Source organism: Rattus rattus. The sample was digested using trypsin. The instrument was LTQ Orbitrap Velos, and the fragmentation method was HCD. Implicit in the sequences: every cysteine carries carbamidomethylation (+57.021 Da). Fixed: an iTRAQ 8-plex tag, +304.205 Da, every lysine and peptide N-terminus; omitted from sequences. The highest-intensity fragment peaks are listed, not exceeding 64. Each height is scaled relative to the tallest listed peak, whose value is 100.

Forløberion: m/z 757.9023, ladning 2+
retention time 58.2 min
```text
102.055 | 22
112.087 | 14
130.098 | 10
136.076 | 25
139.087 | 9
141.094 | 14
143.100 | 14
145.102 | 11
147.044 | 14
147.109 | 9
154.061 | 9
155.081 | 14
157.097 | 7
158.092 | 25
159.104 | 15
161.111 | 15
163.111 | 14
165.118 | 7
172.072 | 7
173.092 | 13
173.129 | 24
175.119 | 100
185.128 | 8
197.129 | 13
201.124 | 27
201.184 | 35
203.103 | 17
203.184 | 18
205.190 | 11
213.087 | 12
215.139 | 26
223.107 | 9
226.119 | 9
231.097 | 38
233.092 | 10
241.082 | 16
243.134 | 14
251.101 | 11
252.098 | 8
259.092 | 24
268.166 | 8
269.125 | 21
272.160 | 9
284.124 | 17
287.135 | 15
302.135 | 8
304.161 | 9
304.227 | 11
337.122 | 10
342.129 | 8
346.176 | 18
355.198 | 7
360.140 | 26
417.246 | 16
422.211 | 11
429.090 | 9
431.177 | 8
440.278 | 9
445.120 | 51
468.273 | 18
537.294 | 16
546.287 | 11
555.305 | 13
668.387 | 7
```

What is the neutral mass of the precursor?
Computed: 1513.790 Da. Method: (m/z − 1.00728) × 2.

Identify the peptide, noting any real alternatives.
- YSLATEEIER	99%

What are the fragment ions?
175.12: y1
304.16: y2
417.25: y3
546.29: y4
468.27: b1
555.31: b2
668.39: b3
158.09: y1-NH3
287.14: y2-NH3
537.29: b2-H2O
440.28: a1
272.16: internal SLA
284.12: internal ATE-H2O
302.14: internal ATE
342.13: internal TEE-H2O
360.14: internal TEE
431.18: internal ATEE
102.06: imm(E)
112.09: imm(R-NH3)
136.08: imm(Y)

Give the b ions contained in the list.
b1, b2 and b3.

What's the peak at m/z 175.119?
The ion y1 accounts for m/z 175.119: the last residue (R), charge 1+.

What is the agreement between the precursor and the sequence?
Error in ppm: -2.0 (calculated m/z 757.9038).